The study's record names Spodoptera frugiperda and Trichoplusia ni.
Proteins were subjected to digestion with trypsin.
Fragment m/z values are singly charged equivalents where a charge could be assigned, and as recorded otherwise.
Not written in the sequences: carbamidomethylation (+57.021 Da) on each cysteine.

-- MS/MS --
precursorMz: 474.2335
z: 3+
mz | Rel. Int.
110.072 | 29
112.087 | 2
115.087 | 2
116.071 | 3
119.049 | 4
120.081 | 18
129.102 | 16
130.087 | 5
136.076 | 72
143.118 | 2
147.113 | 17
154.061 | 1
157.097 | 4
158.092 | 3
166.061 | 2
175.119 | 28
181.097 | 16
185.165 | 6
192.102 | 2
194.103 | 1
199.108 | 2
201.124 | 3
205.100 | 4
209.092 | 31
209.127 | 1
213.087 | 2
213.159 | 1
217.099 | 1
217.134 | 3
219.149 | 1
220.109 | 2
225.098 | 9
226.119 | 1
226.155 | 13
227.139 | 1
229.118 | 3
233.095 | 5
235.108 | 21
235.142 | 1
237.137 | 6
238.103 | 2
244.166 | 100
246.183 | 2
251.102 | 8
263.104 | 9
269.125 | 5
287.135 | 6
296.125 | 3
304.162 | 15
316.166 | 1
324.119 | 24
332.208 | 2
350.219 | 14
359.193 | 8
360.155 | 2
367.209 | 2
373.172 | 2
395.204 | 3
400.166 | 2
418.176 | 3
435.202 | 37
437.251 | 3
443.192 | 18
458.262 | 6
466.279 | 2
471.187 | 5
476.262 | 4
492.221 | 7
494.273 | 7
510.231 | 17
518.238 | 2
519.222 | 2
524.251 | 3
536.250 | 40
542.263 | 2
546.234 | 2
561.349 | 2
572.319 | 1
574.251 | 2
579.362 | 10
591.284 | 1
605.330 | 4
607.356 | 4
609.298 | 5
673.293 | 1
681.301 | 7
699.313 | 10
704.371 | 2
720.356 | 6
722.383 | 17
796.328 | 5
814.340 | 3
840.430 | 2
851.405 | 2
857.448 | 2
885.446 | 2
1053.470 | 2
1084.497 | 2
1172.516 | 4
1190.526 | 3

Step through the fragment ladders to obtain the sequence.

The 3+ precursor ion, m/z 474.2335, has neutral mass 1419.679 Da.

From the C-terminus, the y series, with water plus one proton (19.018) as its origin:
y1 175.119: +156.101 = R
y2 304.162: +129.043 = E
y3 435.202: +131.040 = M
y4 536.250: +101.048 = T
y5 699.313: +163.063 = Y
y6 814.340: +115.027 = D
Remaining mass between the last y ion and MH+: 606.35 = an unresolved gap

b series (read from the N-terminus; start 1.007, a proton):
b2 213.159: +212.152 = a gap consistent with L/I + V
b3 350.219: +137.060 = H
b4 437.251: +87.032 = S
b5 494.273: +57.022 = G
b6 607.356: +113.083 = L/I
b7 722.383: +115.027 = D
b8 885.446: +163.063 = Y

Putting the steps together: {212.152}HSGLDYTMER. This is not a full sequence. Read L as L or I.

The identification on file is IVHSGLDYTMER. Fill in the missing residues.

The gap of 212.152 is IV, calculated 212.152.
Peptide mass: 1419.682 Da (calculated).

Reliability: 0.99
Ions assigned: immonium H (110.072); immonium R-NH3 (112.087); immonium Y (136.076); y1-NH3+ (158.092); y1+ (175.119); a2+ (185.165); int(LD-CO) (201.124); int(TM-CO) (205.100); b2+ (213.159); int(HS) (225.098); int(LD) (229.118); int(TM) (233.095); int(VH) (237.137); y2-NH3+ (287.135); y2+ (304.162); b3-H2O+ (332.208); b3+ (350.219); int(SGLD) (373.172); int(HSGL) (395.204); y3-NH3+ (418.176); y3+ (435.202); b4+ (437.251); a5+ (466.279); b5-H2O+ (476.262); b5+ (494.273); y4-H2O+ (518.238); y4-NH3+ (519.222); y4+ (536.250); a6+ (579.362); b6+ (607.356); y5-H2O+ (681.301); y5+ (699.313); b7-H2O+ (704.371); b7+ (722.383); y6-H2O+ (796.328); y6+ (814.340); a8+ (857.448); b8+ (885.446); y9-H2O+ (1053.470); y10-H2O+ (1190.526)